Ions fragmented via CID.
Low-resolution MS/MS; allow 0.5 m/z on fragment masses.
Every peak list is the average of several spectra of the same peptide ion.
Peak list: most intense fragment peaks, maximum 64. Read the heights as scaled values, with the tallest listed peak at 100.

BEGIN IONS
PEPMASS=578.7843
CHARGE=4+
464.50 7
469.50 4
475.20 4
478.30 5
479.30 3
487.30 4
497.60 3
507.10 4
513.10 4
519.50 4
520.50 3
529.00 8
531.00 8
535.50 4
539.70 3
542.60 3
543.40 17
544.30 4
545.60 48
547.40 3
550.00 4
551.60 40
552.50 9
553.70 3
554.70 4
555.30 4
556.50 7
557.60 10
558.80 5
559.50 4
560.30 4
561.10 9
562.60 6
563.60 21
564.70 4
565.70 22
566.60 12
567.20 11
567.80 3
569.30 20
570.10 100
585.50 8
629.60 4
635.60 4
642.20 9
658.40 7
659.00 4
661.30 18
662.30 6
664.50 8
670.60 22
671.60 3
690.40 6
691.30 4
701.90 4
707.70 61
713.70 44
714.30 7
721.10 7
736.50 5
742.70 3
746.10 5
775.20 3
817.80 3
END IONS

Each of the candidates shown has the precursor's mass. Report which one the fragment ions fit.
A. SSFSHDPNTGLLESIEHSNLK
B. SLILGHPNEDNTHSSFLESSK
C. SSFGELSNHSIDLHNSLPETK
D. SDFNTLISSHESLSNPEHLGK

A. Count the b and y ions that match: 14 for A, 5 for B, 9 for C and 8 for D.

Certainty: firm, 99%
Peaks accounted for:
| m/z | ion |
|---|---|
| 642.20 | y11++ |
| 670.60 | y12++ |
| 551.60 | y15+++ |
| 664.50 | y18+++ |
| 713.70 | y19+++ |
| 661.30 | b6 |
| 662.30 | b6 isotope |